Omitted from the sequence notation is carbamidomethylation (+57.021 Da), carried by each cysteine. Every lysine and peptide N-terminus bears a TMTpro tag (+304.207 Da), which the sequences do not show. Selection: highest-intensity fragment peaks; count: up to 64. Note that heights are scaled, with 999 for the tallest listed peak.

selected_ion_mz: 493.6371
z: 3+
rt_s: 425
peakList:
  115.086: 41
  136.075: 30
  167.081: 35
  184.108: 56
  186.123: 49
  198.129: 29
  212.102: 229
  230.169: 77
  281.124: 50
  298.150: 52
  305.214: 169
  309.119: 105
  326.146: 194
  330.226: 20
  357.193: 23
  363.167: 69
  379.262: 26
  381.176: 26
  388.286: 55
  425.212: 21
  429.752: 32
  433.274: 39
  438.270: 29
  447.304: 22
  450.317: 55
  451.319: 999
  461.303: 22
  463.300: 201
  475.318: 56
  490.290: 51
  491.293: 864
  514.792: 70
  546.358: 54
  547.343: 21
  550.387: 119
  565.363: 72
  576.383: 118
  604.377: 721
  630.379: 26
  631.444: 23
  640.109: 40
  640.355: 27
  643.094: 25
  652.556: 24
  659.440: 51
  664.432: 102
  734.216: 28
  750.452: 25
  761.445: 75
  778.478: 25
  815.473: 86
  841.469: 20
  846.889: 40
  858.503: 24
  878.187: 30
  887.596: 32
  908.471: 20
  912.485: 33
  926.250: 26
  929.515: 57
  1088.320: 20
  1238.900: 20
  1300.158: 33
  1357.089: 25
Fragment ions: 451.319 y1 +K | 550.387 y2 +V | 664.432 y3 +N | 778.478 y4 +N | 438.270 y5²⁺ +P | 491.293 b1 +W | 604.377 b2 +I | 815.473 b4 +PN | 929.515 b5 +N | 761.445 y4-NH3 | 858.503 y5-NH3 | 429.752 y5-NH3²⁺ | 912.485 b5-NH3 | 463.300 a1 | 576.383 a2 | 184.108 int. PN-CO | 212.102 int. PN | 326.146 int. PNN | 425.212 int. PNNV | 305.214 whole tag
Best candidate: WIPNNVK (50%); WLPNNVK (50%)
I/L variants: identical fragment masses.

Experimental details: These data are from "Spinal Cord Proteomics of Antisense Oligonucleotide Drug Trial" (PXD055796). The analysed material came from Homo sapiens. Recorded for this sample: run type: fraction series; material: spinal cord tissue; extract: high-pH reversed-phase peptide fraction; fraction: 28. Proteolysis was carried out with trypsin. Instrument and fragmentation method: Orbitrap Astral, HCD.